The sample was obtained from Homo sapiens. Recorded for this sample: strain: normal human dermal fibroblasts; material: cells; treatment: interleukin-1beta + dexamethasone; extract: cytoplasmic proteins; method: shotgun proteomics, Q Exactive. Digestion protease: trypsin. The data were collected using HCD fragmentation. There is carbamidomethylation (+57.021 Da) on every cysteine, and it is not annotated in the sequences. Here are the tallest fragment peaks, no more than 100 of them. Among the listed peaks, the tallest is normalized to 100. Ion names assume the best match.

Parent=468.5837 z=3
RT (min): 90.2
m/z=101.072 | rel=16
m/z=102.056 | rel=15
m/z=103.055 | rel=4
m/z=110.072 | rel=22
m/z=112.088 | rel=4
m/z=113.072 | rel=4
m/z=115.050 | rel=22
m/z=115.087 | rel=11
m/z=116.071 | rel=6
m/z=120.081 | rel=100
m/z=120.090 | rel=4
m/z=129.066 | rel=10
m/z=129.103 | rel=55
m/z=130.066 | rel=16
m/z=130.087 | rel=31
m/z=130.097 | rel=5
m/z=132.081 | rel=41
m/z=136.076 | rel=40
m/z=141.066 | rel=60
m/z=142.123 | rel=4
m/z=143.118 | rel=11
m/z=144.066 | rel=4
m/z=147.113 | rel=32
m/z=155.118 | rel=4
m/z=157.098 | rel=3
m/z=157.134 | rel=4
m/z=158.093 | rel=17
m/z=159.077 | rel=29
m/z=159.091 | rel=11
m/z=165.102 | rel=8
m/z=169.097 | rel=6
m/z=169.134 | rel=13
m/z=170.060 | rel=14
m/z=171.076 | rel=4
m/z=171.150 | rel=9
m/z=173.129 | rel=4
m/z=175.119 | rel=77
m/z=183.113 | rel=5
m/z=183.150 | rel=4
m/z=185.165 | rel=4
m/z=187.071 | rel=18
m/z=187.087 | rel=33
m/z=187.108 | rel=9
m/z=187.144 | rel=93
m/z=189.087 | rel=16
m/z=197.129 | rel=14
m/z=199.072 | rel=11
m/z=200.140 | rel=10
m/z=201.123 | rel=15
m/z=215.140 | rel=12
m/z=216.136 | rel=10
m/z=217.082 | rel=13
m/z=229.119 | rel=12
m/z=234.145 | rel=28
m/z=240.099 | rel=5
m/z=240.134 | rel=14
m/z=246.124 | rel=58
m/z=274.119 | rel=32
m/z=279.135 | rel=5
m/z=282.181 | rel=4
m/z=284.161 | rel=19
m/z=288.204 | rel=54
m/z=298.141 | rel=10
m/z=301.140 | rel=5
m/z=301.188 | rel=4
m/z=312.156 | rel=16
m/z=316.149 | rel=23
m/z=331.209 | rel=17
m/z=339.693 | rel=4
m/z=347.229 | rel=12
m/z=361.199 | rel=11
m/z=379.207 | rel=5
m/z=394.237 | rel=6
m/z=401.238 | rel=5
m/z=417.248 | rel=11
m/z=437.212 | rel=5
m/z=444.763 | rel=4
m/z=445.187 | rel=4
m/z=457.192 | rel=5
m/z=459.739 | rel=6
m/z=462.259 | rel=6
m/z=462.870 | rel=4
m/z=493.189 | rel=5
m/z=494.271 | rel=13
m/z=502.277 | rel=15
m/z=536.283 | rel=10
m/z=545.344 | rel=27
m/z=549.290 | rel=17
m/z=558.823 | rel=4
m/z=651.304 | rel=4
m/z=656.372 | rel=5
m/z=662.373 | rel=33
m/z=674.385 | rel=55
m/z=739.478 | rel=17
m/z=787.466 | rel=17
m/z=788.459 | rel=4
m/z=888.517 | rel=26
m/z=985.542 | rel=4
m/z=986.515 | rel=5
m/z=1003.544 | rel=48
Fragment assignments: 175.119 -> y1, 288.204 -> y2, 417.248 -> y3, 545.344 -> y4, 674.385 -> y5, 787.466 -> y6, 394.237 -> y6 2+, 888.517 -> y7, 444.763 -> y7 2+, 1003.544 -> y8, 502.277 -> y8 2+, 558.823 -> y9 2+, 187.071 -> b2, 158.093 -> y1-NH3, 656.372 -> y5-H2O, 985.542 -> y8-H2O, 986.515 -> y8-NH3, 159.077 -> a2, 102.056 -> imm(E), 112.088 -> imm(R-NH3)
Rank 1: ADTIDTIEKEIR
Confidence in the match: near certain, 99%
Alternatives: nothing close
PTMs: none | Molecular formula: C59H102N16O23 | Precursor mass error: -0.8 ppm | Matched intensity: 26% | Cleavages seen: 10 of 11 | Source protein: Ubiquitin carboxyl-terminal hydrolase 15 (USP15, Q9Y4E8) | Residues: 155-166 | Observed mass: 1402.729 Da